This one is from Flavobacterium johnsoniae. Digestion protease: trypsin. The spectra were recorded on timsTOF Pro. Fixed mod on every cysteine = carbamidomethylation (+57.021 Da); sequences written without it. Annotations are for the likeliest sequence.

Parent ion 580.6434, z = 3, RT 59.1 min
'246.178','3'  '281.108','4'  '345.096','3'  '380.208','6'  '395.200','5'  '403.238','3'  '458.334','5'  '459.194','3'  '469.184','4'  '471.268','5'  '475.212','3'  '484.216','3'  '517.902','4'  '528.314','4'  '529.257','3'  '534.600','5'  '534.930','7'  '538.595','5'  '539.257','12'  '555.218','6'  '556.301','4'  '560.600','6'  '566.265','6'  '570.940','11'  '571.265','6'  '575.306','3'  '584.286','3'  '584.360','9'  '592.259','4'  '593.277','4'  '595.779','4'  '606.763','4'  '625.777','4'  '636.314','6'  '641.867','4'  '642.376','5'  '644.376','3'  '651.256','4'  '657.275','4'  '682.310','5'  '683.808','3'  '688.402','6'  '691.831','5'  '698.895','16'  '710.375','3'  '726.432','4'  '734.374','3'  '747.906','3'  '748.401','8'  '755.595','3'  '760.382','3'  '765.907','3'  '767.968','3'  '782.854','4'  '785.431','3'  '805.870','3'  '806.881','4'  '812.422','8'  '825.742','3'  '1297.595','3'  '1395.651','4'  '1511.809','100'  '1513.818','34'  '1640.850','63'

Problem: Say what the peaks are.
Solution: 246.178 -> y2 | 458.334 -> y4 | 785.431 -> y7 | 471.268 -> y8^2+ | 584.360 -> y10^2+ | 641.867 -> y11^2+ | 698.895 -> y12^2+ | 1511.809 -> y13 | 1640.850 -> y14 | 584.286 -> b10^2+ | 812.422 -> y14-NH3^2+ | 484.216 -> RPDD internal

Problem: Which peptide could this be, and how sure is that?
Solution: VEDNDIIRPDDLVVK (prob. 0.99)